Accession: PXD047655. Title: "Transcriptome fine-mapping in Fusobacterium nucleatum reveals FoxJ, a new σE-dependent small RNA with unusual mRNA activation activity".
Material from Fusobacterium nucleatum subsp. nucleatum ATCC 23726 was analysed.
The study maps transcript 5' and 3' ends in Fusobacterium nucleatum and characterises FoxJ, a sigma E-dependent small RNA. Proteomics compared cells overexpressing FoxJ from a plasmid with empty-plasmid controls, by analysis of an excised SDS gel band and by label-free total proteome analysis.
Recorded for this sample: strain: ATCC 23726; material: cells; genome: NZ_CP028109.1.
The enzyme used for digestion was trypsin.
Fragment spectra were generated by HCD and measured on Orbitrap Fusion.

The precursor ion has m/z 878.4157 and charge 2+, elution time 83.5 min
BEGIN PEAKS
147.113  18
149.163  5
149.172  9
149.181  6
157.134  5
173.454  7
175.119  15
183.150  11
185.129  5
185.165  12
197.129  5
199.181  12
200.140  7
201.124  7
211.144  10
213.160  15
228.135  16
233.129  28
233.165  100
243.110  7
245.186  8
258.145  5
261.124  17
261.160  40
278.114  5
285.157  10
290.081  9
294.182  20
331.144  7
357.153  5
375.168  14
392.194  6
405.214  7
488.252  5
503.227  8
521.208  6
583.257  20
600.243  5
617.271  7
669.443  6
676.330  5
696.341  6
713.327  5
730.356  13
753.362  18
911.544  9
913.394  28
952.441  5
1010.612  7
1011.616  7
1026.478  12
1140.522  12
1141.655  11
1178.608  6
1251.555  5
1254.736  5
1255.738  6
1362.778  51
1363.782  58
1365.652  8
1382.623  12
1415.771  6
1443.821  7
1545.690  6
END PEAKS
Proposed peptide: IPYNQNIC[Carbamidomethyl]GLC[Carbamidomethyl]EFK [50%]; else IPYNQNIC[Carbamidomethyl]GIC[Carbamidomethyl]EFK [50%]
Leucine and isoleucine cannot be told apart here.
Peak labels, assuming the first: 147.113 -> y1, 183.150 -> a2, 211.144 -> b2, 294.182 -> y2, 331.144 -> IC[Carbamidomethyl]G internal, 357.153 -> NQN internal, 375.168 -> PYN internal, 405.214 -> y3-H2O, 488.252 -> b4, 503.227 -> PYNQ internal, 583.257 -> y4, 617.271 -> PYNQN internal, 696.341 -> y5, 713.327 -> b6-NH3, 730.356 -> b6, 753.362 -> y6, 913.394 -> y7, 1026.478 -> y8, 1140.522 -> y9, 1251.555 -> y10-NH3, 1382.623 -> y11, 1545.690 -> y12